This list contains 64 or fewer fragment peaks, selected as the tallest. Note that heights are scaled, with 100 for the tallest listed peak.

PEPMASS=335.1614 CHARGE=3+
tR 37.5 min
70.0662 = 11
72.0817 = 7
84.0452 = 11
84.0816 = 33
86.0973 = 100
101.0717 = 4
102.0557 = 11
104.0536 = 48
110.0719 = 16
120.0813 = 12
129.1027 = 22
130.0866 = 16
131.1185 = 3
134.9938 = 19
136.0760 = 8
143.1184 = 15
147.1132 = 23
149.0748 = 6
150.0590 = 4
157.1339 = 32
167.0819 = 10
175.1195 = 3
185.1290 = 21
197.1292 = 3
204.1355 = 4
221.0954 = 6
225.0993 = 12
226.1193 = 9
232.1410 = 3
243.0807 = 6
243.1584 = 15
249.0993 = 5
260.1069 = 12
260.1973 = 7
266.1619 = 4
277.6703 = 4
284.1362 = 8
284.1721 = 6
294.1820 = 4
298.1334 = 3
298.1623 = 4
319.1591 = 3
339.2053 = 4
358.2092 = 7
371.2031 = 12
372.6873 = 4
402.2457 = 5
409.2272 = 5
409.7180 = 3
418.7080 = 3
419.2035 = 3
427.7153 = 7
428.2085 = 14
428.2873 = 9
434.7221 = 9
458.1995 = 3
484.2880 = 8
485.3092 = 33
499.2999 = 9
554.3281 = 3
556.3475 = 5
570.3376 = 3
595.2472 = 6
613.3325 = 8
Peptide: MQMELSHK (0.99)
Modifications: none | Calculated mass: 1002.4627 Da | Mass error: -0.3 ppm | Bond coverage: 6 of 7 | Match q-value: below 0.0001 | Protein match: Mitotic spindle assembly checkpoint protein MAD1 (Mad1l1, Q9WTX8) | Residues: 72-79 | Organism: Mus musculus | Observed mass: 1002.462 Da | Order not shown by the fragments: M1-Q2
Assigned peaks:
mz,ion
147.1132,y1
284.1721,y2
371.2031,y3
484.2880,y4
613.3325,y5
372.6873,y6^2
260.1069,b2
129.1027,y1-H2O
130.0866,y1-NH3
266.1619,y2-H2O
298.1623,y5-H2O^2
427.7153,y7-H2O^2
428.2085,y7-NH3^2
243.0807,b2-NH3
84.0452,imm E-H2O
84.0816,imm K-NH3
86.0973,imm L/I
101.0717,imm Q
102.0557,imm E
104.0536,imm M
110.0719,imm H

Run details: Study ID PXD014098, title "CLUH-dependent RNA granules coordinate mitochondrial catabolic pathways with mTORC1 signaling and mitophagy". The sample under study is from Mus musculus. The proteins had been digested by trypsin. Instrument: Q Exactive (fragmentation by HCD).